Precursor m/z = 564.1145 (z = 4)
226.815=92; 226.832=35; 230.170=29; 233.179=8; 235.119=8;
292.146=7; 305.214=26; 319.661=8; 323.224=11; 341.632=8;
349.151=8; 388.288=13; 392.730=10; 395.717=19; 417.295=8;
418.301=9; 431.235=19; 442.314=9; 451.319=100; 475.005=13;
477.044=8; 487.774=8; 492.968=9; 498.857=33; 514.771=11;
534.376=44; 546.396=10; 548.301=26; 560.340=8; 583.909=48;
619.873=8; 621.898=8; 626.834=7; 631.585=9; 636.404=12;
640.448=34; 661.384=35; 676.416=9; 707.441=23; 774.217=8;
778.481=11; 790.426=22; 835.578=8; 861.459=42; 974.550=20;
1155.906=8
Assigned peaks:
ion	m/z
intact tag	305.214
y2^2	442.314
y1	451.319
y3^2	498.857
y4^2	534.376
int(LK(tmtpro))	546.396
b2	548.301
y5^2	583.909
y6^2	640.448
b3	661.384
b4	790.426
b5	861.459
b6	974.550
Sequence: (tmtpro)-ENLEALLVALK(tmtpro)K(tmtpro)
How sure: 99%
Not ruled out: nothing close
Modifications: a TMTpro tag on the N-terminus, a TMTpro tag on K11 and a TMTpro tag on K12 | Precursor mass error: -0.0 ppm | Matched intensity: 50% | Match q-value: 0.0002 | Observed mass: 2252.429 Da | Residues the ladder does not order: E1-N2

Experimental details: Cleaved with trypsin. Instrument | Orbitrap Fusion Lumos.